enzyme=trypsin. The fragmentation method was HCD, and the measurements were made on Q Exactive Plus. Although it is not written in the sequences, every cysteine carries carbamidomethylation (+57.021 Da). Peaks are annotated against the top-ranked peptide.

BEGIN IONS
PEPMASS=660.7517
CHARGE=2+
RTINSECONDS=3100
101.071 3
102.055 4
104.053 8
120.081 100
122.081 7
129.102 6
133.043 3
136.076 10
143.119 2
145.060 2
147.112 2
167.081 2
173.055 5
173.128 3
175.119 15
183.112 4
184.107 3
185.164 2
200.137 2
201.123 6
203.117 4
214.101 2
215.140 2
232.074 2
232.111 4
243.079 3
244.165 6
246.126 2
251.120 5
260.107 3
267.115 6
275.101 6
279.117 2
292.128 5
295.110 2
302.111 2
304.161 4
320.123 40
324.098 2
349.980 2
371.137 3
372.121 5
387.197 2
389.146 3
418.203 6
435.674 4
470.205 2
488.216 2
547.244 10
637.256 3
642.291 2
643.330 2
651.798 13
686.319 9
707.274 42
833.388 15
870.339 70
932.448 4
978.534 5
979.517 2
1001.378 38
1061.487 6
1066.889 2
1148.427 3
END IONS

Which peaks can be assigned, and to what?
175.12 is y(1) +R | 304.16 is y(2) +E | 418.20 is y(3) +N | 547.24 is y(4) +E | 707.27 is y(5) +C | 870.34 is y(6) +Y | 435.67 is y(6)++ | 1001.38 is y(7) +M | 173.06 is b(2) +DG | 320.12 is b(3) +F | 302.11 is b(3)-H2O | 145.06 is a(2) | 292.13 is a(3) | 251.12 is int. FM-CO | 267.12 is int. MY-CO | 279.12 is int. FM | 295.11 is int. MY | 324.10 is int. YC | 102.06 is immonium E | 104.05 is immonium M | 120.08 is immonium F | 133.04 is immonium C(cam) | 136.08 is immonium Y

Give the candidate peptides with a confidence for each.
DGFMYCENER
Confidence: 99%

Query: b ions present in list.
b2 and b3.

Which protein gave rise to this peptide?
diaminopimelate decarboxylase (Mp_1g04250, A0AAF6ALD7), residues 104 to 113 (shared; other genes: 1).

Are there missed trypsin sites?
Zero missed sites.

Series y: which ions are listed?
y1, y2, y3, y4, y5, y6 and y7.